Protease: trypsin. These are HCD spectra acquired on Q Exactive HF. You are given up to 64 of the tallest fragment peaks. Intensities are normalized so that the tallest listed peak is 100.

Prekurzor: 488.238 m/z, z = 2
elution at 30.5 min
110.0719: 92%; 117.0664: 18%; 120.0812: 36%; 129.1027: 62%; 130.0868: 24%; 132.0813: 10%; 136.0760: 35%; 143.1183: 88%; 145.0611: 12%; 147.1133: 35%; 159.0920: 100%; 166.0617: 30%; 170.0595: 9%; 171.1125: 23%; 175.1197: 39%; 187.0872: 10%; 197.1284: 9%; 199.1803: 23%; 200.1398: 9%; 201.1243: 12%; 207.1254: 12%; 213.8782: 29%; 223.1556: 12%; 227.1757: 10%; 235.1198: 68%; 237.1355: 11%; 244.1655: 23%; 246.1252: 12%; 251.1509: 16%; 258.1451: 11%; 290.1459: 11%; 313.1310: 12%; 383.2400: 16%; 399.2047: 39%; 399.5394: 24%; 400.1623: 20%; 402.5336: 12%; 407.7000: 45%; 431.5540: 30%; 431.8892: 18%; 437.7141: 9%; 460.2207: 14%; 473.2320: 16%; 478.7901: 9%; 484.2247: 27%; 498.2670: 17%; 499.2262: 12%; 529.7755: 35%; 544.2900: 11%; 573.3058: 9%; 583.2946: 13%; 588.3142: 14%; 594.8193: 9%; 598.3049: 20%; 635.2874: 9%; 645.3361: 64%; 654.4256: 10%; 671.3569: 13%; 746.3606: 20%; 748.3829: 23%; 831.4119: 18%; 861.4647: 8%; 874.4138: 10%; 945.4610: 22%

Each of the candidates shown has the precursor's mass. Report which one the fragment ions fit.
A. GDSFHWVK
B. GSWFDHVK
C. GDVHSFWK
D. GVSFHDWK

The peptide is GSWFDHVK (B).

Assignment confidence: 99%
Peak assignments:
ion	m/z
y1	147.1133
y3	383.2400
y4	498.2670
y5	645.3361
y6	831.4119
b2	145.0611
y1-H2O	129.1027
y1-NH3	130.0868
y6-NH3 2+	407.7000
b3-H2O	313.1310
a2	117.0664
internal FDH	400.1623
internal FDHV	499.2262
H immonium	110.0719
F immonium	120.0812
W immonium	159.0920